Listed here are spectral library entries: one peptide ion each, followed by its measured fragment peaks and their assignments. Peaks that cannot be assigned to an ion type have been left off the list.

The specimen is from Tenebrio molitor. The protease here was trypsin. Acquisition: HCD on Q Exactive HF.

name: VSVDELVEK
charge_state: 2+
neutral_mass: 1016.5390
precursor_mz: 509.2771
peak_mz: [129.102,130.087,147.113,159.113,169.097,187.108,201.123,213.160,215.101,229.118,243.134,245.077,258.145,268.165,276.155,302.134,342.202,344.144,358.160,375.224,431.178,457.229,488.307,599.338,617.349,625.317,643.326,732.378,831.446,900.470,918.477]
I: [24.9,12.5,23.4,100.0,9.2,79.7,10.0,4.9,11.2,5.8,4.9,17.1,19.2,9.5,24.4,6.2,4.6,16.5,35.3,32.4,14.1,30.7,17.0,5.7,30.3,5.1,6.3,78.0,63.8,6.5,97.9]
label: ["y1-H2O","y1-NH3","y1","a2","b2-H2O","b2","int(VE-CO)","int(LV)","int(VD)","int(VE)","int(EL)","int(DE)","y2-H2O","b3-H2O","y2","int(SVD)","int(ELV)","int(VDE)","int(DEL)","y3","int(SVDE)","int(VDEL)","y4","y5-H2O","y5","b6-H2O","b6","y6","y7","y8-H2O","y8"]
Est. probability: 0.99

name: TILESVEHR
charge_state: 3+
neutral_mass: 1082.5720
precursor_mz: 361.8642
peak_mz: [110.072,112.087,158.093,175.119,187.144,197.129,215.139,243.134,295.151,312.180,314.162,330.166,369.680,423.210,435.228,441.220,540.290,609.316,610.298,627.321,738.353,756.364]
I: [6.8,3.1,4.4,31.5,100.0,8.2,42.4,15.6,2.7,24.1,5.3,3.3,9.4,2.9,3.0,14.2,7.8,3.1,3.3,55.9,7.6,25.5]
label: ["imm(H)","imm(R-NH3)","y1-NH3","y1","a2","b2-H2O","b2","int(LE)","y2-NH3","y2","y5²⁺","int(LES)","y6-H2O²⁺","y3-H2O","y7²⁺","y3","y4","y5-H2O","y5-NH3","y5","y6-H2O","y6"]
Est. probability: 0.99